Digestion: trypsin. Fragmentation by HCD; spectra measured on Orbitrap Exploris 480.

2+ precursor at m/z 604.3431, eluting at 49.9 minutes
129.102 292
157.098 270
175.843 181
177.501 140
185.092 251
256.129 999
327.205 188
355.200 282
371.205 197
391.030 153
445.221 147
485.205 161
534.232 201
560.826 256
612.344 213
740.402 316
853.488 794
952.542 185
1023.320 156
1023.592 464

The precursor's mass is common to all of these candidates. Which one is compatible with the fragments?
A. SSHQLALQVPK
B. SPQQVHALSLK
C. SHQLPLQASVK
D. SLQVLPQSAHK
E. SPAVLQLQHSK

E, sequence SPAVLQLQHSK. Matching the b and y ions to the spectrum gives 1 for A, 3 for B, 1 for C, 2 for D and 9 for E.

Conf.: 99%
Peak identities: 256.129 b3; 853.488 y7; 1023.592 y9; 740.402 y6; 129.102 y1-H2O; 355.200 b4; 157.098 a2; 560.826 y10 2+; 185.092 b2; 612.344 y5; 371.205 y3